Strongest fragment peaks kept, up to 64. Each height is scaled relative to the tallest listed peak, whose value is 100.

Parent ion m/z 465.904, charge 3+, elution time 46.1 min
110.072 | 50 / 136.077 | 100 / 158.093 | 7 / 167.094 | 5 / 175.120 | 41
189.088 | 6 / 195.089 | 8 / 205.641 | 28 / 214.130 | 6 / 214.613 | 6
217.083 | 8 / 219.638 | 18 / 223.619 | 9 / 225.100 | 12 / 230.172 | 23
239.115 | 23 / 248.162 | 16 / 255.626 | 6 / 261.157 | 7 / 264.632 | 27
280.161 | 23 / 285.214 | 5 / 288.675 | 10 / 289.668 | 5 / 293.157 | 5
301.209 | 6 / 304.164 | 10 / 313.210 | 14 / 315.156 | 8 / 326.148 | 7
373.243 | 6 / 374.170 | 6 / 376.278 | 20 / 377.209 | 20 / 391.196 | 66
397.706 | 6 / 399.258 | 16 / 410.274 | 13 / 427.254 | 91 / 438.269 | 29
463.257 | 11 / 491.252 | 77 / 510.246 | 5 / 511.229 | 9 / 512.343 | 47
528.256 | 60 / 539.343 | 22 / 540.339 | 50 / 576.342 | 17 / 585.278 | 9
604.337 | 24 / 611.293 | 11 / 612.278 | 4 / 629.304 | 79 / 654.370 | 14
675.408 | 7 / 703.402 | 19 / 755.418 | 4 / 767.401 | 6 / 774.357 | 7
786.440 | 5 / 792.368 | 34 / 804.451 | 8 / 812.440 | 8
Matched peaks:
mz,ion
175.120,y1
304.164,y2
391.196,y3
528.256,y4
264.632,y4^2
629.304,y5
315.156,y5^2
792.368,y6
377.209,b1
491.252,b2
604.337,b3
767.401,b4
611.293,b8^2
158.093,y1-NH3
374.170,y3-NH3
510.246,y4-H2O
511.229,y4-NH3
255.626,y4-H2O^2
612.278,y5-NH3
774.357,y6-H2O
427.254,b2-CH4SO
540.339,b3-CH4SO
703.402,b4-CH4SO
804.451,b5-CH4SO
463.257,a2
576.342,a3
189.088,internal SE-CO
217.083,internal SE
225.100,internal HS
239.115,internal TH
326.148,internal THS
110.072,H immonium
136.077,Y immonium
230.172,whole tag
Putative peptide: [TMT6plex]-M[Oxidation]NIYTHSER (confidence 99%)
Chemical formula: C56[13C]4H95N16[15N]O19S
Calculated mass: 1394.6815 Da
Matched intensity: 71%
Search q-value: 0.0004
Protein: Sulfur carrier protein FdhD (fdhD, B8FZL9)
Location: 254-262
Organism: Desulfitobacterium hafniense

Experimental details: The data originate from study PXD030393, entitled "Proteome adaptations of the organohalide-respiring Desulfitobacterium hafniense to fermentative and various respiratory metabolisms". The sample was taken from Desulfitobacterium hafniense DCB-2. Experimental condition: strain: DCB-2; material: cells; extract: OFF-Gel peptide fraction; fraction: 09. The digest was prepared with trypsin. Fragmentation: HCD; instrument: Orbitrap Fusion Lumos.